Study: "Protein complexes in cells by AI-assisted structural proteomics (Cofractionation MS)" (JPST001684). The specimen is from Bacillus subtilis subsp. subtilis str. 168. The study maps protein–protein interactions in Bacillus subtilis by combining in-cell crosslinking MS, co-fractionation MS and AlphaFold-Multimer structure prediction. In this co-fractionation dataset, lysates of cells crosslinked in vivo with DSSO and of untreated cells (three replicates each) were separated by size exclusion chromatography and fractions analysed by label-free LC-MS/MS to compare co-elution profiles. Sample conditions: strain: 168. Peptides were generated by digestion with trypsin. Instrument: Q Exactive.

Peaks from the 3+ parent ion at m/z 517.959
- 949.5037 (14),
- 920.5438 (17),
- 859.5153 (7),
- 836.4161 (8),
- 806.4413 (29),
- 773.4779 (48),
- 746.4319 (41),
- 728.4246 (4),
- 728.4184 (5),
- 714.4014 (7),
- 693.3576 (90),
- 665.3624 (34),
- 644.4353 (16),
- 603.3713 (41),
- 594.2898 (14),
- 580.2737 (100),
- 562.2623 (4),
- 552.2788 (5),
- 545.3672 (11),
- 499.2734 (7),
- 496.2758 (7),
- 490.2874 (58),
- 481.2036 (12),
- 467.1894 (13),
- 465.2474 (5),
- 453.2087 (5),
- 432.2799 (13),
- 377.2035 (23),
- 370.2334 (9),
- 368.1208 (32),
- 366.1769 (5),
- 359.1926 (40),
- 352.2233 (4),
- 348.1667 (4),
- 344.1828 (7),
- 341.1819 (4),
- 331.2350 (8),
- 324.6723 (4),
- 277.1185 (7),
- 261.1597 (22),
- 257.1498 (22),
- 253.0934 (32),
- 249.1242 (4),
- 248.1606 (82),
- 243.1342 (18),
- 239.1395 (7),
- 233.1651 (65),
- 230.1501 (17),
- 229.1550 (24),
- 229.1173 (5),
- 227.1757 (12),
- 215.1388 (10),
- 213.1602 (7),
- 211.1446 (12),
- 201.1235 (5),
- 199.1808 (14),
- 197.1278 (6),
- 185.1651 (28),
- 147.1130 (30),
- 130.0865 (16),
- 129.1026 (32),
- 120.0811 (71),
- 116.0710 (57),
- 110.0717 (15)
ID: LVDHDIIE[+14.0157]ILETK
Estimated probability: 90%
Modifications: methylation on E8
Elemental formula: C70H118N16O23
Matched intensity: 74%
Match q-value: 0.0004
Source protein: ATP-dependent 6-phosphofructokinase (pfkA, O34529)
Residues: 291-303
Taxon: Bacillus subtilis
Neutral mass: 1550.855 Da
Stretches of unproven order: L1-V2, D3-H4
Assigned peaks:
mz,ion
110.0717,imm H
116.0710,y2-17(2+)
129.1026,y1-18
130.0865,y1-17
147.1130,y1
185.1651,a2
199.1808,internal-II-28
201.1235,internal-DI-28
213.1602,b2
215.1388,internal-LE-28
227.1757,internal-II
229.1173,internal-DI
229.1550,internal-IE[+14.0157]-28
230.1501,y2-18
239.1395,internal-IE[+14.0157]-18
243.1342,internal-LE
248.1606,y2
253.0934,internal-DH
257.1498,internal-IE[+14.0157]
344.1828,internal-LET
352.2233,internal-IIE[+14.0157]-18
359.1926,y3-18
366.1769,internal-HDI
368.1208,internal-DHD
370.2334,internal-IIE[+14.0157]
377.2035,y3
465.2474,b4
467.1894,internal-VDHD
481.2036,internal-DHDI
490.2874,y4
499.2734,internal-E[+14.0157]ILE
552.2788,a5
562.2623,b5-18
580.2737,b5
603.3713,y5
665.3624,a6
693.3576,b6
728.4184,y6-18
746.4319,y6
806.4413,b7
859.5153,y7
949.5037,b8